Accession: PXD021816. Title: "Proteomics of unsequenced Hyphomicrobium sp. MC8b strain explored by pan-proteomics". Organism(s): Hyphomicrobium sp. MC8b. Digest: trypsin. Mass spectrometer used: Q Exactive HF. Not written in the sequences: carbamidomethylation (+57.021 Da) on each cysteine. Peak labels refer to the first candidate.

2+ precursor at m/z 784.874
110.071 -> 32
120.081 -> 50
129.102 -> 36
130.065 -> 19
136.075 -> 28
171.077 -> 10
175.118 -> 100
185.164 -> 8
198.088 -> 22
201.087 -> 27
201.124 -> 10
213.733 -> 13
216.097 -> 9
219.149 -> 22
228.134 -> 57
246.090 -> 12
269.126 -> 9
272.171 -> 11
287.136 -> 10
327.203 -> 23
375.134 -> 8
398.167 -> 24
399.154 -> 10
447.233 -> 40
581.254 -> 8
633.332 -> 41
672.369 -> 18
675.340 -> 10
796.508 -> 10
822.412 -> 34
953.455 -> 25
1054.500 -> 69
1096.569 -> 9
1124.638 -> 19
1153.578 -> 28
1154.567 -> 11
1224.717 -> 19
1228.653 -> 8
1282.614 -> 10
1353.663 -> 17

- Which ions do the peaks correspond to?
  175.118 y1 +R | 447.233 y4 +NSA | 675.340 y6 +LD | 822.412 y7 +F | 953.455 y8 +M | 1054.500 y9 +T | 1153.578 y10 +V | 1282.614 y11 +E | 1353.663 y12 +A | 216.097 b2 +QS | 287.136 b3 +A | 198.088 b2-H2O | 269.126 b3-H2O | 398.167 b4-H2O | 399.154 b4-NH3 | 201.087 AE internal | 201.124 VT internal | 120.081 imm(F)

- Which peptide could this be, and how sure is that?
  QSAEVTMFLDNSAR
Est. probability: 99%
Other possibilities: none close

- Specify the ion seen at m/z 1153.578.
  The peak at m/z 1153.578 is the ion y10, which here means the last 10 residues (VTMFLDNSAR), charge 1+.